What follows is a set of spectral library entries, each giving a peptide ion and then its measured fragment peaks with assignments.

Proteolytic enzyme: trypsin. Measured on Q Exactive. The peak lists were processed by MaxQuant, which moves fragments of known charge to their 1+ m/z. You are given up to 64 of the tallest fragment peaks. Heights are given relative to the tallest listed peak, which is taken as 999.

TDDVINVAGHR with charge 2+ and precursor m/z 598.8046
(102.055,31);
(104.053,24);
(110.071,124) = immonium H;
(120.080,28);
(127.086,145);
(129.065,58) = internal AG;
(129.102,140);
(130.086,32);
(131.117,43);
(136.075,114);
(143.117,23);
(145.096,35);
(147.112,56);
(158.091,37) = y1-NH3;
(171.075,155);
(175.089,119);
(175.118,257) = y1;
(185.091,46);
(185.163,33);
(187.107,149) = internal DV-CO;
(189.086,137) = a2;
(195.086,26) = internal GH;
(203.084,159);
(215.101,47) = internal DV;
(217.081,318) = b2;
(223.106,79);
(226.117,27);
(228.133,35) = internal IN;
(231.060,31) = internal DD;
(251.146,63);
(260.122,31);
(261.155,51);
(274.122,27);
(275.206,43);
(299.137,33);
(312.176,36) = y2;
(314.096,67) = b3-H2O;
(327.201,31) = internal VIN;
(330.128,31) = internal DDV;
(332.107,999) = b3;
(352.172,29) = y3-NH3;
(367.157,24);
(369.197,138) = y3;
(385.169,60);
(403.180,251) = a4;
(413.165,28) = b4-H2O;
(423.207,34) = y4-NH3;
(431.174,199) = b4;
(440.232,336) = y4;
(451.230,26);
(539.301,174) = y5;
(565.269,94);
(576.278,110);
(636.315,80) = y6-NH3;
(653.342,738) = y6;
(720.329,83);
(745.403,39);
(749.399,54) = y7-NH3;
(766.426,636) = y7;
(777.393,34);
(865.490,99) = y8;
(880.355,124);
(980.522,89) = y9;
(981.506,35)
Conf.: confident, 99%